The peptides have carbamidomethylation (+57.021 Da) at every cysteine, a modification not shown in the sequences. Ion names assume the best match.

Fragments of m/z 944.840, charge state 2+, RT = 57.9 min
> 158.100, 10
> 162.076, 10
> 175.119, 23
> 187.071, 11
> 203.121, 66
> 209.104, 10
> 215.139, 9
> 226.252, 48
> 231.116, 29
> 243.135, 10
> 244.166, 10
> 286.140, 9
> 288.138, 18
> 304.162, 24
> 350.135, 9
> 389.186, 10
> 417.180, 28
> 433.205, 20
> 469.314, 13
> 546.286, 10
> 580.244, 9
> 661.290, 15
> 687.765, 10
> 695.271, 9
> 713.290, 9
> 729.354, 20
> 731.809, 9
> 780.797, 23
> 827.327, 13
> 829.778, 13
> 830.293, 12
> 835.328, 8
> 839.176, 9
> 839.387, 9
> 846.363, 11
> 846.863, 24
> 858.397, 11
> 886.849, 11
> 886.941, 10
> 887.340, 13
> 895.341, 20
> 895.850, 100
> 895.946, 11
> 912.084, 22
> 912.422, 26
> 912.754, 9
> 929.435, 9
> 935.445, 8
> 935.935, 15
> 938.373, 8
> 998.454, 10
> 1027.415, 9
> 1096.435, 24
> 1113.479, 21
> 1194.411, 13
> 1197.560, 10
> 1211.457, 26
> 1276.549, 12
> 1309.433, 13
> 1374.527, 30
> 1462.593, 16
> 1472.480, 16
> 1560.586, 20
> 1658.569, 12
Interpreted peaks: y1 at 175.12 | y2 at 304.16 | y3 at 433.21 | y4 at 546.29 | y5 at 713.29 | y6 at 827.33 | y8 at 1027.42 | y9 at 1194.41 | y10 at 1309.43 | y11 at 1472.48 | y13 at 1658.57 | y13 2+ at 829.78 | b2 at 231.12 | b3 at 288.14 | b4 at 417.18 | b5 at 580.24 | b6 at 695.27 | y6-H3PO4 at 729.35 | y7-H3PO4 at 858.40 | y7-H2O at 938.37 | y8-H3PO4 at 929.44 | y9-H3PO4 at 1096.44 | y10-H3PO4 at 1211.46 | y11-H3PO4 at 1374.53 | y11-H3PO4 2+ at 687.77 | y13-H3PO4 at 1560.59 | y13-H3PO4 2+ at 780.80 | b8-H3PO4 at 835.33 | a2 at 203.12 | a4 at 389.19 | precursor-H3PO4 2+ at 895.85 | int GE at 187.07 | int LE-CO at 215.14 | int LE at 243.14 | int VGE at 286.14 | int GEY at 350.14
Possible identities:
- MVGEYDS(ph)AENS(ph)LEER, 99%
Monoisotopic mass: 1887.6635 Da
Bond coverage: 12 of 14
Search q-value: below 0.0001
Measured neutral mass: 1887.665 Da

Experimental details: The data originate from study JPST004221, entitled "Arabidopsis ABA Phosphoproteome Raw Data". The sample was taken from Arabidopsis thaliana. Conditions of this sample: strain: Col-0; genotype: wild type; material: root; treatment: abscisic acid (ABA); dose: 50 µM; time: 0 min; extract: phosphopeptide enrichment (HAMMOC). Protease: trypsin. Instrument: Q Exactive (fragmentation by HCD).